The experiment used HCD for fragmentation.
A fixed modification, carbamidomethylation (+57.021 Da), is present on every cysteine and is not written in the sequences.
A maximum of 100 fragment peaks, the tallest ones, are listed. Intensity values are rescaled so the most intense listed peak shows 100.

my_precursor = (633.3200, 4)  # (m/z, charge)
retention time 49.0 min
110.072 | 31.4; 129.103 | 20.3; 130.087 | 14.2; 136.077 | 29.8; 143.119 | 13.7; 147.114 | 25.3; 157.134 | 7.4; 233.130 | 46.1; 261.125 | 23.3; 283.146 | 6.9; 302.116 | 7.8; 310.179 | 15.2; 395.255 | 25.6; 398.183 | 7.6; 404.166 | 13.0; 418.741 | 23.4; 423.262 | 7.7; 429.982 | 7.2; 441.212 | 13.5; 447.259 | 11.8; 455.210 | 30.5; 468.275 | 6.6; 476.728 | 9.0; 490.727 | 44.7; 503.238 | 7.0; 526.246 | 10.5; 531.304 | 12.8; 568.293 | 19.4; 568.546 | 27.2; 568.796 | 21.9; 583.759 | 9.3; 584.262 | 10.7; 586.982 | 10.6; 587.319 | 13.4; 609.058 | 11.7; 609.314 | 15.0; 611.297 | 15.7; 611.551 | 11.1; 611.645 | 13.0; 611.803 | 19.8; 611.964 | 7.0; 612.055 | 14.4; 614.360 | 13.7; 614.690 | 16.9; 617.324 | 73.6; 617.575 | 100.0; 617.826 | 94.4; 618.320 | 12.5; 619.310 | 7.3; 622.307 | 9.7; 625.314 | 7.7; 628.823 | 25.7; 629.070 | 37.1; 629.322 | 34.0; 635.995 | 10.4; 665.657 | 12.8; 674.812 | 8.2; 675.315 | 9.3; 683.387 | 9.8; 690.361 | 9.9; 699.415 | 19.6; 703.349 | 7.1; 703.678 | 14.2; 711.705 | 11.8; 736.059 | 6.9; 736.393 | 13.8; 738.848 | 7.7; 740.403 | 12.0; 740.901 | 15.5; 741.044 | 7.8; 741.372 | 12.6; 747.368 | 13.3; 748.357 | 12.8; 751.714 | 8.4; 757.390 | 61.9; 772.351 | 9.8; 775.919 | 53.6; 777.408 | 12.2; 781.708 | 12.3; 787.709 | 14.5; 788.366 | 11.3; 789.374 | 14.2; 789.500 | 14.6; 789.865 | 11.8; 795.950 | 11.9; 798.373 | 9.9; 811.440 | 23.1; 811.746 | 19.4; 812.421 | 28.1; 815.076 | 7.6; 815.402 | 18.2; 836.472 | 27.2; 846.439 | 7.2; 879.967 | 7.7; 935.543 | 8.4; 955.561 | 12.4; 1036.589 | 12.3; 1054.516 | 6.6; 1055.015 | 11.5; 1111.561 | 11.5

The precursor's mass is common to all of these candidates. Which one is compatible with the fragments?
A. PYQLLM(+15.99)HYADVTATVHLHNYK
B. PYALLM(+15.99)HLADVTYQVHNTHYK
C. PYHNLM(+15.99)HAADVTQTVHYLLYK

Selected: C, PYHNLM(+15.99)HAADVTQTVHYLLYK. Matched b and y ion counts: 6 for A, 8 for B and 31 for C.

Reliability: good, 90%
Explained peaks:
110.072	H immonium
129.103	y1-H2O
130.087	y1-NH3
136.077	Y immonium
147.114	y1
233.130	a2
261.125	b2
310.179	y2
398.183	b3
418.741	y6++
423.262	y3
455.210	b7++
468.275	y7++
490.727	b8++
526.246	b9++
568.293	y19++++
568.546	y19++++ iso1
568.796	y19++++ iso2
583.759	b10++
584.262	b10++ iso1
586.982	y15+++
587.319	y15+++ iso1
609.058	y20++++
609.314	y20++++ iso1
611.297	b16+++
617.324	parent-CH4SO++++
617.575	parent-CH4SO++++ iso1
617.826	parent-CH4SO++++ iso2
625.314	b5
628.823	parent-H2O++++
629.070	parent-NH3++++
629.322	parent-NH3++++ iso1
635.995	y16+++
674.812	b12-H2O++
675.315	b12-H2O++ iso1
699.415	y5
703.349	b18+++
703.678	b18+++ iso1
711.705	y18+++
738.848	b13-H2O++
740.403	y12++
740.901	y12++ iso1
741.044	b19+++
741.372	b19+++ iso1
757.390	y19+++
772.351	b6
775.919	y13++
789.374	b14-H2O++
789.865	b14-NH3++
798.373	b14++
811.440	y14++
811.746	y20+++
836.472	y6
879.967	y15++
935.543	y7
1036.589	y8
1054.516	b18++
1055.015	b18++ iso1